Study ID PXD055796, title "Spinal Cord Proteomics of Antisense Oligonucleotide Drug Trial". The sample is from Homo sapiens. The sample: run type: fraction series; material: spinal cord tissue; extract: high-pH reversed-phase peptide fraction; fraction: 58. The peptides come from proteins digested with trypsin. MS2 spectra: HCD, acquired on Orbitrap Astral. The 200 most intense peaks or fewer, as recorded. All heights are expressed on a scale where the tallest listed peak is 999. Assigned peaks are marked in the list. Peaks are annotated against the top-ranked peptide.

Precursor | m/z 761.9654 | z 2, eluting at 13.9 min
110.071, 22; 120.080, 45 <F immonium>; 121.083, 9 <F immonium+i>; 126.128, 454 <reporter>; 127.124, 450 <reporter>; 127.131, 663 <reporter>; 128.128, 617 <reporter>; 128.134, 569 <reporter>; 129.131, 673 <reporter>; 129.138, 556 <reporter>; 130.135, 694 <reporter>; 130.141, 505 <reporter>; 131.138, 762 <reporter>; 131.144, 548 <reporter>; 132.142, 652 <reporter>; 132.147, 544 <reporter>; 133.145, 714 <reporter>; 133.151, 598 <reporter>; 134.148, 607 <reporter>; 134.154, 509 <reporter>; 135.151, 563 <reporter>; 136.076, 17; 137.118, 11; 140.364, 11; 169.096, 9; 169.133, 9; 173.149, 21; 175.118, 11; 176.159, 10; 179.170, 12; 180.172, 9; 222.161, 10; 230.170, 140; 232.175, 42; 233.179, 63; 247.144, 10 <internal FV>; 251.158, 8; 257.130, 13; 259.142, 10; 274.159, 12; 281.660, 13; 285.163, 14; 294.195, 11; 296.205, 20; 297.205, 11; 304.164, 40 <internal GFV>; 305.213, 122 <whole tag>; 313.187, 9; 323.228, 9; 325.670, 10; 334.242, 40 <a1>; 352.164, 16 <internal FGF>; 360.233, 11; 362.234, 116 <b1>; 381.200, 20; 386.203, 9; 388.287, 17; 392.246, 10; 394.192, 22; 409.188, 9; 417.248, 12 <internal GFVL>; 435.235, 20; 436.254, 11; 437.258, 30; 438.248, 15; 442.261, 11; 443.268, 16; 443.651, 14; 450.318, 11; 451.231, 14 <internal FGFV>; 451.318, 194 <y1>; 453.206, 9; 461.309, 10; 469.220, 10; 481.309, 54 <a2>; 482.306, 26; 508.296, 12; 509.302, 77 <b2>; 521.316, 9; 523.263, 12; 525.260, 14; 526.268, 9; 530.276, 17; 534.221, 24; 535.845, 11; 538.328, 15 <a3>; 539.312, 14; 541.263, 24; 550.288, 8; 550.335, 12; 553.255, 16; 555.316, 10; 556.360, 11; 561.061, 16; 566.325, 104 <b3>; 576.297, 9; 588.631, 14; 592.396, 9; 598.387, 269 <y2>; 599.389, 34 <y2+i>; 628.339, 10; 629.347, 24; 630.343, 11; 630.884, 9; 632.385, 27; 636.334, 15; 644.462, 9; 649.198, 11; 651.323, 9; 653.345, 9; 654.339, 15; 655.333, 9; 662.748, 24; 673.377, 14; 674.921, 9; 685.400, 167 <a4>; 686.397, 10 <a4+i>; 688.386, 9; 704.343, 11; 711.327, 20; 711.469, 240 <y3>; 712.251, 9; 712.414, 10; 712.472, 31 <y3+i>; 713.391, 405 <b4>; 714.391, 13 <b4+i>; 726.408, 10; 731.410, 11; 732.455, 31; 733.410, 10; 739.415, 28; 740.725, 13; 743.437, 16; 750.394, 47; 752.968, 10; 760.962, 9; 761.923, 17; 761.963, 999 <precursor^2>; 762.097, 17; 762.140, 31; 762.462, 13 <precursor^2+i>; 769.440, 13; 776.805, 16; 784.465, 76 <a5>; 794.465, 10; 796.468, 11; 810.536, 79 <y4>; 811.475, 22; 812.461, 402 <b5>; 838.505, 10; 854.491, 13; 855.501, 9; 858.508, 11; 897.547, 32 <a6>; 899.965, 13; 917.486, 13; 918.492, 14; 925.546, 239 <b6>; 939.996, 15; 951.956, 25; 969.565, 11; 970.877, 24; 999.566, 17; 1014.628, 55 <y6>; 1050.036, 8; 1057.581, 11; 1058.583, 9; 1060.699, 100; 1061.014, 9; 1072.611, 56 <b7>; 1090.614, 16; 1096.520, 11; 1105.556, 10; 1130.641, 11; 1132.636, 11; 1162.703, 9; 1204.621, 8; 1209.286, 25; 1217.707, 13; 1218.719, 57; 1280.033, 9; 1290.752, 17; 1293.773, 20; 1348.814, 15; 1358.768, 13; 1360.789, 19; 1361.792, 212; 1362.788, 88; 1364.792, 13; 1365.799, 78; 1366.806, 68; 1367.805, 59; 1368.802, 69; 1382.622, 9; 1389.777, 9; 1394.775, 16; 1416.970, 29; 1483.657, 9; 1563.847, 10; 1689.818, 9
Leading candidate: [TMTpro]-GFGFVLFK[TMTpro]
Estimated confidence: near certain
Next best: none close
Modified residues: a TMTpro tag on the N-terminus and a TMTpro tag on K8
Elemental formula: C64[13C]14H117N11[15N]4O15
Monoisotopic mass: 1521.9205 Da
Explained intensity: 83%
Cleavages seen: 7 of 7
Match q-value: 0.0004
Observed mass: 1521.916 Da
Residues the ladder does not order: none